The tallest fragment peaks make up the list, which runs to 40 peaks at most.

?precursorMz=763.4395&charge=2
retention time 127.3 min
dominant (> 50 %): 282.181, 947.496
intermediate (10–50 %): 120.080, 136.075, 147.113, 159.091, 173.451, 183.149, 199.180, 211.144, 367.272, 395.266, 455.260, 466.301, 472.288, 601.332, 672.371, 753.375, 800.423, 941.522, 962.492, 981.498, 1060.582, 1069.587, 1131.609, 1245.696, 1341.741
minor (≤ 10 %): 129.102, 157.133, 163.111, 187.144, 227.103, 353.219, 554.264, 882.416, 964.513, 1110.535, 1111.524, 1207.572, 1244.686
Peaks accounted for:
  472.288 y4
  601.332 y5 +E
  672.371 y6 +A
  800.423 y7 +Q
  947.496 y8 +F
  1060.582 y9 +I
  1131.609 y10 +A
  1244.686 y11 +L
  1341.741 y12 +P
  282.181 b3 +AIP
  395.266 b4 +L
  466.301 b5 +A
  455.260 y4-NH3
  157.133 a2
  367.272 a4
  183.149 IP-CO internal
  211.144 IP internal
  227.103 EP internal
  120.080 immonium F
  1245.696 y11 13C
Best candidate: AIPLAIFQAEPTVR - very high
Modifications: none; Precursor error: -1.3 ppm; Backbone bonds with an ion: 9 of 13; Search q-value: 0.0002; Taxon: Homo sapiens; Observed mass: 1524.864 Da; Order not shown by the fragments: A1-I2, P11-R14

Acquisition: The sample is from Homo sapiens. Conditions of this sample: strain: HEK293T; material: cells; genotype: 3x-FLAG-viperin overexpression; treatment: anti-FLAG pull-down; extract: anti-FLAG immunoprecipitation. Digest: trypsin. Recorded with HCD fragmentation (instrument: Orbitrap Fusion).